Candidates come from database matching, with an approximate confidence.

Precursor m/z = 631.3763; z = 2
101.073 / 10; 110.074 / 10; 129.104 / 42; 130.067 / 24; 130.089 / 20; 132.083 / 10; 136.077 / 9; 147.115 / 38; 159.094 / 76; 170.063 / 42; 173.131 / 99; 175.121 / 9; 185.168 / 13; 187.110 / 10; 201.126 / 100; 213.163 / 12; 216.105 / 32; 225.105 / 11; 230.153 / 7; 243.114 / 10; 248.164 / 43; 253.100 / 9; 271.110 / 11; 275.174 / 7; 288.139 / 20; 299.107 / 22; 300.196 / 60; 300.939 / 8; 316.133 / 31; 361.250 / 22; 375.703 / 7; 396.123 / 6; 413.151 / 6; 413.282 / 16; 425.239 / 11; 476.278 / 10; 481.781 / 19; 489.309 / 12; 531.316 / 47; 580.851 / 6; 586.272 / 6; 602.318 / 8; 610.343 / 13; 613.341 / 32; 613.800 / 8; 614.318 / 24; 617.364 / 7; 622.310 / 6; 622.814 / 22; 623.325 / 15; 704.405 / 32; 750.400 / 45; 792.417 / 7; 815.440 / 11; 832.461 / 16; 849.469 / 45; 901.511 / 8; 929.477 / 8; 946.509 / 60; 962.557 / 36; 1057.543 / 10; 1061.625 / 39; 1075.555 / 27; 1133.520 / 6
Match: TVVIVHHDLTK
How sure: 0.99
Close rivals: none close
Calculated mass: 1260.7190 Da
Share of listed intensity explained: 54%
Measured neutral mass: 1260.738 Da
Stretches of unproven order: none
Ion assignments: y1 147.115, y2 248.164, y3 361.250, y4 476.278, y5 613.341, y6 750.400, y6^2 375.703, y7 849.469, y7^2 425.239, y8 962.557, y8^2 481.781, y9 1061.625, y9^2 531.316, y10^2 580.851, b2 201.126, b3 300.196, b4 413.282, y1-18 129.104, y1-17 130.089, y2-18 230.153, a2 173.131, int. VI-28 185.168, int. VI 213.163, H immonium 110.074
Likely also present: WENQSQQLTK, 2+, precursor 631.32. Ions: b2 316.133, y4 489.309, y6 704.405, y7 832.461, y8 946.509, y9 1075.555

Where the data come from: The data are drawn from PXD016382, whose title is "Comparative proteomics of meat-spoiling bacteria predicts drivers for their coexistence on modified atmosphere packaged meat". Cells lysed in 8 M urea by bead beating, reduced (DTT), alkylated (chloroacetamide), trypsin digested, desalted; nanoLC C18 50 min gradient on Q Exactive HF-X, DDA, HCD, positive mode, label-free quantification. Peptides were produced with trypsin as the protease. Recorded with HCD fragmentation (instrument: Q Exactive HF-X).